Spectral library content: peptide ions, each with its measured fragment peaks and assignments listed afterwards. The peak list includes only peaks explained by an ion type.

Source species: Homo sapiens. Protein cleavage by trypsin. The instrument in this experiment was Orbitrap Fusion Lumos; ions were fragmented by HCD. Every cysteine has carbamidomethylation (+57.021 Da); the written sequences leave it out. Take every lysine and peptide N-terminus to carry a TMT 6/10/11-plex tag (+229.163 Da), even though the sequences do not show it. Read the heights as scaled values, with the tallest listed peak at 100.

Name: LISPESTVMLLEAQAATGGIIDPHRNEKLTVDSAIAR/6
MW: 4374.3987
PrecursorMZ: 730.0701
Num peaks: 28
175.119 14 y1
217.136 16 int(ML-CO)
230.170 22 whole tag
245.130 10 int(ML)
415.183 12 int(PEST)
456.339 14 b2
517.311 14 y5
525.359 15 b3-H2O
543.369 47 b3
646.036 100 y15^3+
722.077 17 y17^3+
769.465 31 b5
778.770 16 y19^3+
797.781 72 y20^3+
831.465 72 y21^3+
838.482 19 b6-H2O
855.143 40 y22^3+
856.498 15 b6
878.823 43 y23^3+
921.505 21 y24^3+
939.533 36 b7-H2O
945.189 22 y25^3+
957.541 23 b7
968.548 47 y15^2+
988.196 12 y26^3+
988.532 26 y26^3+ isotope
1056.606 12 b8
1187.650 10 b9
Match probability: 99%

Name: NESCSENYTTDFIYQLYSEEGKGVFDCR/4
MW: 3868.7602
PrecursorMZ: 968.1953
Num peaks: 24
120.080 17 imm. F
136.075 57 imm. Y
175.118 12 y1
217.080 11 y3-NH3^2+
230.169 15 whole tag
292.130 12 int(YQ)
318.127 14 y2-NH3
335.150 100 y2
560.289 14 b3
720.321 34 b4
756.857 24 y11^2+
807.352 20 b5
838.406 46 y12^2+
894.946 20 y13^2+
936.394 50 b6
950.454 22 y14-NH3^2+
958.970 27 y14^2+
1040.502 76 y15^2+
1050.434 64 b7
1097.040 23 y16^2+
1170.582 14 y17^2+
1213.485 24 b8
1278.624 13 y19^2+
1329.146 12 y20^2+
Match probability: 99%

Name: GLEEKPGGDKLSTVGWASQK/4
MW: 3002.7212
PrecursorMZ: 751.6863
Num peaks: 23
159.091 15 imm. W
230.169 100 whole tag
376.274 42 y1
504.333 16 y2
508.311 25 b5^2+
529.317 18 b3
591.366 47 y3
633.706 17 b12^3+
662.401 41 y4
667.392 22 b13^3+
671.372 37 b9^2+
700.411 18 b14^3+
719.417 31 b15^3+
747.431 18 precursor-NH3^4+
747.680 11 precursor-NH3^4+ isotope
781.449 17 b16^3+
805.127 20 b17^3+
831.999 21 y11^2+
848.475 21 y5
905.495 47 y6
995.051 24 y15^2+
1004.576 8 y7
1192.644 13 y9
Match probability: 99%

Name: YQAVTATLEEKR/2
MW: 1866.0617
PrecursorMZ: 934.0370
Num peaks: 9
175.119 55 y1
230.171 100 whole tag
393.233 32 b1
521.292 28 b2
532.385 29 y2
592.333 25 b3
691.407 27 b4
925.021 50 precursor-H2O^2+
925.532 98 precursor-NH3^2+
Match probability: 99%

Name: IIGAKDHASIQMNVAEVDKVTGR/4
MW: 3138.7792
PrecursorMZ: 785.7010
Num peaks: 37
110.071 14 imm. H
175.118 16 y1
209.105 12 int(HA)
230.170 86 whole tag
315.260 19 a1
343.255 51 b1
395.261 71 y5^2+
451.276 24 b9^3+
456.341 20 b2
471.339 13 b5^2+
502.309 34 y7^2+
528.844 100 b6^2+
531.654 37 b11^3+
597.379 35 b7^2+
613.355 18 b13^3+
632.893 21 b8^2+
667.397 12 b9-H2O^2+
676.409 28 b9^2+
708.908 15 y11^2+
732.955 20 b10^2+
781.197 19 precursor-H2O^4+
781.445 38 precursor-NH3^4+
789.515 30 y5
796.980 53 b11^2+
838.455 24 y13^2+
895.492 19 y21^3+
904.538 18 y6
919.522 34 b13^2+
933.180 42 y22^3+
974.031 20 y16^2+
989.214 27 b22^3+
1003.609 15 y7
1042.561 38 y17^2+
1056.686 20 b6
1132.650 24 y8
1176.134 15 b18^2+
1203.679 31 y9
Match probability: 99%